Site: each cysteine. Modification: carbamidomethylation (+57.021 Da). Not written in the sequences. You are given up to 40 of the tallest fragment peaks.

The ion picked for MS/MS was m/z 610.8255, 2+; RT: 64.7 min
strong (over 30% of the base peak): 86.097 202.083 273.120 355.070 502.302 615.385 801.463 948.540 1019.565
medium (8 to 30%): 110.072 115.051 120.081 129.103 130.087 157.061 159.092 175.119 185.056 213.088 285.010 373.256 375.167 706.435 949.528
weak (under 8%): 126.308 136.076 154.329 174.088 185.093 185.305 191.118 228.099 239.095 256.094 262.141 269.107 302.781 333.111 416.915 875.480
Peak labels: y6 = 801.463 | b2 = 202.083 | y5 = 615.385 | b3 = 273.120 | y7 = 948.540 | immonium L/I = 86.097 | y8 = 1019.565 | y4 = 502.302 | immonium F = 120.081 | y1 = 175.119 | immonium W = 159.092 | y3 = 373.256 | b2-NH3 = 185.056 | b3-NH3 = 256.094 | a2 = 174.088
Peptide: SNAFWLEVVR (99%)
Calculated mass: 1219.6350 Da
Mass error: +1.2 ppm
Matched intensity: 70%
Bonds covered: 7 of 9
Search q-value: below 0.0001
Source protein: LD37516p (Dmel\CG11771, Q9VC06)
Protein positions: 609-618
Protein's organism: Drosophila melanogaster
Neutral mass: 1219.636 Da
Residues the ladder does not order: S1-N2

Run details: The sample was sourced from Drosophila melanogaster. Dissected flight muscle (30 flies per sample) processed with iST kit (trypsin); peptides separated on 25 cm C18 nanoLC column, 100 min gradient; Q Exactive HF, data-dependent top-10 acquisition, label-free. Proteolysis: trypsin. Recorded with HCD fragmentation (instrument: Q Exactive HF).